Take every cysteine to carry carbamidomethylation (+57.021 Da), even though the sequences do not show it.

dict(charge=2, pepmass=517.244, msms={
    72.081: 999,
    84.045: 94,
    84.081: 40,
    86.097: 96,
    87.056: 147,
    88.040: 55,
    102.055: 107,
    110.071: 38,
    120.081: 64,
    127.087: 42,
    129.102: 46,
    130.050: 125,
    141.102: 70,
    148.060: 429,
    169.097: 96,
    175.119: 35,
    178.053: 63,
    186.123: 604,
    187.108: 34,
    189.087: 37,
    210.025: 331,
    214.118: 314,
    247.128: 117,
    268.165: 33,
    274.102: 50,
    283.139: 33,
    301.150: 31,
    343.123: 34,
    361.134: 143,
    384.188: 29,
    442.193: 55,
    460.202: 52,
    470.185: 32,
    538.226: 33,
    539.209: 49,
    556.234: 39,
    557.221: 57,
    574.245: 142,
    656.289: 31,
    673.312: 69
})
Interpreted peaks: 148.060 y1 +E | 247.128 y2 +V | 214.118 b2 +NV | 301.150 b3 +S | 574.245 b6 +TGD | 673.312 b7 +V | 130.050 y1-H2O | 283.139 b3-H2O | 384.188 b4-H2O | 442.193 b5-NH3 | 556.234 b6-H2O | 557.221 b6-NH3 | 656.289 b7-NH3 | 87.056 a1 | 186.123 a2 | 169.097 VS-H2O internal | 187.108 VS internal | 189.087 ST internal | 274.102 TGD internal | 361.134 STGD internal | 72.081 immonium V | 84.045 immonium E-H2O | 88.040 immonium D | 102.055 immonium E
Match: NVSTGDVNVE 0.99
Modifications: none | Formula: C41H68N12O19 | Calculated mass: 1032.4724 Da | Backbone bonds with an ion: 6 of 9 | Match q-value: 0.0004 | Species: Homo sapiens | Precursor neutral mass: 1032.473 Da | Cleavage: one end was not made by the enzyme | Order not fixed by the main ion series: N1-V2, T4-D6

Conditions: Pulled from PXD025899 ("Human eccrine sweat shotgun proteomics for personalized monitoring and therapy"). The origin of the sample is Homo sapiens. The digestion used trypsin. Measured on Q Exactive Plus. Charge deconvolution was applied to those fragments whose charge was readable.